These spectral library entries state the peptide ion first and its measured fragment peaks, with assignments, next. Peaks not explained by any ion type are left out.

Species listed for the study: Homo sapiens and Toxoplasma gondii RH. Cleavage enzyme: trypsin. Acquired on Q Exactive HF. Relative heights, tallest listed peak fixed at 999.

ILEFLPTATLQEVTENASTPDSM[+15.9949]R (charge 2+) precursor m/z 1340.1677
	175.1195 | 13 (y1)
	227.1760 | 85 (b2)
	252.1342 | 15 (int(PTA-H2O))
	270.1458 | 17 (int(PTA))
	345.1888 | 83 (y3-CH4SO)
	353.1813 | 63 (int(LQE-H2O))
	356.2189 | 217 (b3)
	371.1945 | 30 (int(LQE))
	372.1929 | 30 (int(LEF-H2O))
	390.2031 | 262 (int(LEF))
	409.1868 | 68 (y3)
	475.2914 | 149 (a4)
	484.2785 | 66 (int(PTATL))
	503.2872 | 305 (b4)
	557.2701 | 296 (y5-CH4SO)
	588.3763 | 43 (a5)
	612.3363 | 50 (int(PTATLQ))
	616.3708 | 48 (b5)
	621.2676 | 393 (y5)
	658.3120 | 55 (y6-CH4SO)
	722.3159 | 105 (y6)
	745.3470 | 156 (y7-CH4SO)
	809.3439 | 179 (y7)
	880.3835 | 155 (y8)
	930.4259 | 214 (y9-CH4SO)
	994.4319 | 296 (y9)
	1032.4843 | 74 (y19 2+)
	1059.4731 | 183 (y10-CH4SO)
	1123.4692 | 243 (y10)
	1160.5203 | 509 (y11-CH4SO)
	1224.5150 | 440 (y11)
	1259.5938 | 357 (y12-CH4SO)
	1323.5990 | 169 (y12)
	1452.6318 | 268 (y13)
	1580.6859 | 342 (y14)
	1629.7686 | 349 (y15-CH4SO)
	1999.9478 | 999 (y19-CH4SO)
Conf.: almost certain, 99%

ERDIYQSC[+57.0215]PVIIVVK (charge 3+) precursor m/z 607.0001
	102.0555 | 39 (a1)
	129.1027 | 224 (y1-H2O)
	130.0867 | 111 (y1-NH3)
	133.0434 | 33 (Imm-C(cam))
	136.0761 | 173 (Imm-Y)
	147.1132 | 303 (y1)
	173.1299 | 33 (y3 2+)
	310.2132 | 194 (int(PVI))
	326.2444 | 40 (int(VII))
	384.2714 | 43 (y7 2+)
	401.1809 | 141 (b3)
	423.2980 | 221 (int(PVII))
	458.3317 | 78 (y4)
	470.2427 | 56 (int(C[+57.0215]PVI))
	496.2556 | 80 (b4-H2O)
	514.2632 | 605 (b4)
	522.3679 | 281 (int(PVIIV))
	649.3276 | 187 (a5)
	670.4915 | 118 (y6)
	677.3268 | 999 (b5)
	767.5405 | 954 (y7)
	805.3820 | 755 (b6)
	874.4139 | 554 (b7-H2O)
	892.4222 | 324 (b7)
Conf.: almost certain, 99%

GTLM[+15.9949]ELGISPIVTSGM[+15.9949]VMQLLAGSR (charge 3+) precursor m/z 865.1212
	175.1189 | 32 (y1)
	183.1496 | 34 (int(PI-CO))
	201.1239 | 30 (int(IS))
	211.1448 | 29 (int(PI))
	240.1371 | 10 (int(GIS-H2O))
	254.1502 | 31 (b3-H2O)
	258.1447 | 17 (int(GIS))
	262.1519 | 20 (y2)
	272.1606 | 17 (b3)
	277.0857 | 21 (int(M[+15.9949]E))
	298.1763 | 44 (int(ISP))
	300.1559 | 19 (int(ELG))
	310.2134 | 43 (int(PIV))
	319.1727 | 132 (y3)
	390.2135 | 230 (y4)
	397.2445 | 20 (int(SPIV))
	411.2589 | 25 (int(ISPI))
	447.1939 | 26 (int(M[+15.9949]ELG))
	484.2427 | 28 (b5-CH4SO)
	503.2969 | 241 (y5)
	530.2283 | 37 (b5-H2O)
	548.2378 | 32 (b5)
	597.3245 | 116 (b6-CH4SO)
	616.3835 | 238 (y6)
	643.3204 | 54 (b6-H2O)
	661.3210 | 77 (b6)
	700.3342 | 158 (b7-H2O)
	718.3491 | 126 (b7)
	727.4104 | 68 (y7-NH3)
	744.4417 | 343 (y7)
	813.4178 | 193 (b8-H2O)
	831.4246 | 265 (b8)
	875.4797 | 706 (y8)
	900.4487 | 266 (b9-H2O)
	918.4630 | 247 (b9)
	974.5486 | 309 (y9)
	1057.5814 | 174 (y10-CH4SO)
	1110.5725 | 122 (b11-H2O)
	1114.6049 | 562 (y11-CH4SO)
	1121.5797 | 130 (y10)
	1128.5973 | 152 (b11)
	1178.5989 | 881 (y11)
	1201.6324 | 702 (y12-CH4SO)
	1265.6456 | 539 (y12)
	1302.6880 | 999 (y13-CH4SO)
	1366.6852 | 715 (y13)
Conf.: highly likely, 85%
Could also be: GTLM[+15.9949]ELGISPIVTSGMVM[+15.9949]QLLAGSR (less likely, 15%)

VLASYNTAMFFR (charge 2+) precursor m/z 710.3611
	120.0813 | 21 (Imm-F)
	136.0761 | 39 (Imm-Y)
	175.1195 | 27 (y1)
	185.1653 | 55 (a2)
	213.1602 | 49 (b2)
	322.1878 | 46 (y2)
	436.1810 | 51 (int(ASYN))
	469.2543 | 25 (y3)
	600.3013 | 67 (y4)
	671.3389 | 116 (y5)
	772.3813 | 113 (y6)
	868.4092 | 65 (y7-H2O)
	886.4269 | 348 (y7)
	934.4452 | 29 (b9-NH3)
	1032.4600 | 48 (y8-NH3)
	1049.4919 | 272 (y8)
	1136.5229 | 663 (y9)
	1189.5393 | 114 (y10-H2O)
	1207.5594 | 999 (y10)
Conf.: almost certain, 99%